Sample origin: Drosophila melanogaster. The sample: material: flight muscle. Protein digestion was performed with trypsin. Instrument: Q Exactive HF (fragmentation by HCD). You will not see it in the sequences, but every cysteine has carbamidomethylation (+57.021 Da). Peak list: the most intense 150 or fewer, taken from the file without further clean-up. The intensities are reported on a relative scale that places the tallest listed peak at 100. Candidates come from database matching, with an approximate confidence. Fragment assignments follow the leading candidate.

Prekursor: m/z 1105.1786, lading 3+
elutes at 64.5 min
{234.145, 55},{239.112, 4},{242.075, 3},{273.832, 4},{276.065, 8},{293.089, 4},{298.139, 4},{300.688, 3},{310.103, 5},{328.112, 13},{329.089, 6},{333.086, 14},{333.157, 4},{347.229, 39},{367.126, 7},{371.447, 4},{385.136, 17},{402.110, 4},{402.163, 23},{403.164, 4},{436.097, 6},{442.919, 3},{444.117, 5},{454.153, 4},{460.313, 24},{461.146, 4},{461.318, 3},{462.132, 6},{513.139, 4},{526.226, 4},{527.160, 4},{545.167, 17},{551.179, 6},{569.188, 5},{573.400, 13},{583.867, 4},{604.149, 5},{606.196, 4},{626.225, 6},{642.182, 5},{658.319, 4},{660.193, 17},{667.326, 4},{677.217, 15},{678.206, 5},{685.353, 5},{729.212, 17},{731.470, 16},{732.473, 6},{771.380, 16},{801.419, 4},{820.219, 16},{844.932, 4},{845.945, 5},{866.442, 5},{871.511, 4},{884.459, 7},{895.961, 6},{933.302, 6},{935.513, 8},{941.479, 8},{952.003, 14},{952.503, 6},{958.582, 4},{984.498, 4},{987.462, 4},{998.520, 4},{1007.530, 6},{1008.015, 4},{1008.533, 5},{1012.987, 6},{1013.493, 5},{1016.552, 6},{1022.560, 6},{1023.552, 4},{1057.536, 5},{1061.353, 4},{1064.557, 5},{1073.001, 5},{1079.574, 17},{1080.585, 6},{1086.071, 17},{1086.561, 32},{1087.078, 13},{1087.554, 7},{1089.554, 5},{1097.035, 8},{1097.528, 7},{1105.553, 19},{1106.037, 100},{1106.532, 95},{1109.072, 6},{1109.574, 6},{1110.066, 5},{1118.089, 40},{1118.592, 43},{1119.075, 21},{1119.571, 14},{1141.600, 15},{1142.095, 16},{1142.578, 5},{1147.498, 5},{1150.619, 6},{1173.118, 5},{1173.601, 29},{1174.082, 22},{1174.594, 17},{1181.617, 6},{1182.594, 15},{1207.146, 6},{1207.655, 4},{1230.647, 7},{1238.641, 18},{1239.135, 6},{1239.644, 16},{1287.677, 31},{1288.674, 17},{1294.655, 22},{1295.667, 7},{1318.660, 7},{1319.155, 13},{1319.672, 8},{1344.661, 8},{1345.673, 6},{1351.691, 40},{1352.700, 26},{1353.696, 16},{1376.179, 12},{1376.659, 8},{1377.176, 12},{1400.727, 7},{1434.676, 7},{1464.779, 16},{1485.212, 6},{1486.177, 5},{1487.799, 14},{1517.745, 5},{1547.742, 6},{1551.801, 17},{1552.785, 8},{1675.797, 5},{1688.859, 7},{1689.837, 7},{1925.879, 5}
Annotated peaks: 234.15 y2 +SK | 347.23 y3 +I | 460.31 y4 +L | 573.40 y5 +L | 731.47 y7 +GT | 935.51 y9 +GM(+15.99) | 1022.56 y10 +S | 1079.57 y11 +G | 1294.66 y14 +GGT | 1351.69 y15 +G | 1464.78 y16 +L | 1551.80 y17 +S | 1688.86 y18 +H | 844.93 y18++ | 952.00 y20++ +LT | 1089.55 y22++ +FQ | 1118.09 y23++ +G | 1238.64 y25++ +LQ | 1318.66 y26++ +C | 1376.18 y27++ +D | 678.21 b6 | 1487.80 y17-CH4SO | 1007.53 y21-NH3++ | 1086.07 y23-CH4SO++ | 1109.07 y23-H2O++ | 1173.12 y24-H2O++ | 1173.60 y24-NH3++ | 328.11 b3-H2O | 385.14 b4-H2O | 545.17 b5-H2O | 660.19 b6-H2O | 820.22 b7-H2O | 933.30 b8-H2O | 1061.35 b9-H2O | 239.11 int. TH | 276.07 int. CD | 333.09 int. GCD | 333.16 int. QGF | 436.10 int. CDC | 462.13 int. EGCD | 461.32 y4 iso1 | 732.47 y7 iso1 | 952.50 y20++ iso1 | 1080.59 y11 iso1 | 1109.57 y23-H2O++ iso1 | 1110.07 y23-H2O++ iso2 | 1118.59 y23++ iso1 | 1239.14 y25++ iso1 | 1239.64 y25++ iso2 | 1295.67 y14 iso1 | 1319.16 y26++ iso1 | 1352.70 y15 iso1 | 1353.70 y15 iso2
Leading candidate: ESEGCDCLQGFQLTHSLGGGTGSGM(+15.99)GTLLISK 99%
PTMs: oxidation on M25 | Chemical formula: C136H221N39O51S3 | Monoisotopic mass: 3312.5061 Da | Error: +2.4 ppm | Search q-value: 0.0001 | Protein: Tubulin beta-2 chain (betaTub85D, P61857) | Organism: Drosophila melanogaster | Neutral mass: 3312.514 Da | Order not fixed by the main ion series: E1-C5, L8-Q9, F11-Q12, L13-T14, G19-T21, G24-M25, G26-T27, S31-K32